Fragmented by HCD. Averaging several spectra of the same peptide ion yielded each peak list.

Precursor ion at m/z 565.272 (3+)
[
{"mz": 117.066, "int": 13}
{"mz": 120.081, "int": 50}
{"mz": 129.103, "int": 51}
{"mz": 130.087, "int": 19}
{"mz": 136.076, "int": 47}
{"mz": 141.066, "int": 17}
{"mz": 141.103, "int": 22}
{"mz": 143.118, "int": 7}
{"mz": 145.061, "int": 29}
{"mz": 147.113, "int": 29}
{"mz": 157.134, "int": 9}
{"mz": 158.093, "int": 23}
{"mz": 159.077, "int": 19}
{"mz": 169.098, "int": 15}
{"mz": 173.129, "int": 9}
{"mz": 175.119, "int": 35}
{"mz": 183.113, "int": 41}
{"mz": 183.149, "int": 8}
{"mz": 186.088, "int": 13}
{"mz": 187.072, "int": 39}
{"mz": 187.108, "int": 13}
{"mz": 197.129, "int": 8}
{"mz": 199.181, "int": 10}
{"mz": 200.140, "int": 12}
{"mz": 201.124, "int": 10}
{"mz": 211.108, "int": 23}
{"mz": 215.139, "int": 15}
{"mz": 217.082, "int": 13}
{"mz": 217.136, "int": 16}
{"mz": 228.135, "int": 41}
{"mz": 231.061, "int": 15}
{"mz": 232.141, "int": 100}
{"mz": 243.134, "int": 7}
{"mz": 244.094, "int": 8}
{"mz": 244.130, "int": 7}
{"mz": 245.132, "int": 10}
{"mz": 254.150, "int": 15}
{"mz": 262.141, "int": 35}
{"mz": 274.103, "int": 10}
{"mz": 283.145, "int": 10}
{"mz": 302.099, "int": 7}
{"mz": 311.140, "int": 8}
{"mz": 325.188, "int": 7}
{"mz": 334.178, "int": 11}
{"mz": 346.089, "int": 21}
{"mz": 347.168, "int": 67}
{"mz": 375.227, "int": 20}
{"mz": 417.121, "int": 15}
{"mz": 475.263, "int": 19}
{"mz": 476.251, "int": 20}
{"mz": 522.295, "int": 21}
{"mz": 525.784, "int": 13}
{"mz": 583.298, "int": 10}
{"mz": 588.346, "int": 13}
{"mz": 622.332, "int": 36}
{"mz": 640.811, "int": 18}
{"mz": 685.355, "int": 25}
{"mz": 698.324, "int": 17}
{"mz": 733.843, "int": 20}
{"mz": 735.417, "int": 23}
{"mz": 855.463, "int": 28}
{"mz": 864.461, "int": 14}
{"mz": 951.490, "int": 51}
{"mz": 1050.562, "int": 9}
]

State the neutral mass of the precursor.
Taking the proton mass 1.00728 off the m/z and then multiplying by 3 gives 1692.794 Da.

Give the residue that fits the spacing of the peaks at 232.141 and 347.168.
gap=115.027; residue=asparagine (N) with deamidation; residue mass=115.027

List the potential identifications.
LNADDDVSEIFKN[Deamidated]GR (0.99)

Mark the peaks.
175.119	y1+
232.141	y2+
347.168	y3+
475.263	y4+
622.332	y5+
735.417	y6+
864.461	y7+
951.490	y8+
476.251	y8++
1050.562	y9+
525.784	y9++
583.298	y10++
640.811	y11++
698.324	y12++
733.843	y13++
228.135	b2+
158.093	y1-NH3+
211.108	b2-NH3+
200.140	a2+
159.077	int. AD-CO
169.098	int. VS-H2O
186.088	int. NA
187.072	int. AD
187.108	int. VS
215.139	int. EI-CO
217.082	int. SE
231.061	int. DD
243.134	int. EI
244.130	int. KN[Deamidated]
302.099	int. ADD
346.089	int. DDD
417.121	int. ADDD
120.081	imm. F